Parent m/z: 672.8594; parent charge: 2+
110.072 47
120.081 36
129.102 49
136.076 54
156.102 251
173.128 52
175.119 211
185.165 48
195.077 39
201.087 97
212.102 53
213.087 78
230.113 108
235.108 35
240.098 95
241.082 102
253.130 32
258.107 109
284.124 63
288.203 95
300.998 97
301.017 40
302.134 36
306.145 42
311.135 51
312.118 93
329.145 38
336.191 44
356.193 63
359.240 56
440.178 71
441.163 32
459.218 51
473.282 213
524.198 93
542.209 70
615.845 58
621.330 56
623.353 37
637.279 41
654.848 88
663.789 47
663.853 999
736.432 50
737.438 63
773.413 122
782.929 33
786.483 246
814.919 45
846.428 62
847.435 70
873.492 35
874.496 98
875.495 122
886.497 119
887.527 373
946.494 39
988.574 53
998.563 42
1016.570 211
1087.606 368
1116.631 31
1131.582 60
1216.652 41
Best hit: QEAETLK(lac)NAIR [0.90]
Calculated monoisotopic mass: 1343.7045 Da
Precursor error: -0.2 ppm
Intensity explained: 60%
Bond coverage: 9 of 10
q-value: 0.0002
From protein: Guanine nucleotide-binding protein G(I)/G(S)/G(T) subunit beta-1 (LOC113211925, A0A6J1SYC4)
Location: 9-19
Precursor neutral mass: 1343.704 Da
Residues whose order the peaks leave open: L6-K7
Assignments:
- 175.119: y1
- 201.087: internal EA
- 230.113: a2
- 240.098: b2-H2O
- 241.082: b2-NH3
- 258.107: b2
- 284.124: internal AET-H2O
- 288.203: y2
- 302.134: internal AET
- 311.135: b3-H2O
- 312.118: b3-NH3
- 329.145: b3
- 359.240: y3
- 440.178: b4-H2O
- 441.163: b4-NH3
- 473.282: y4
- 542.209: b5-NH3
- 663.853: prec-H2O^2+
- 786.483: y6
- 887.527: y7
- 998.563: y8-H2O
- 1016.570: y8
- 1087.606: y9
- 1216.652: y10

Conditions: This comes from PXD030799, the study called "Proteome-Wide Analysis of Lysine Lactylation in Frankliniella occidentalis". Sample source (organism): Frankliniella sp. BIOUG14947-G11. The protease used was trypsin. Which instrument and fragmentation? Q Exactive HF and HCD.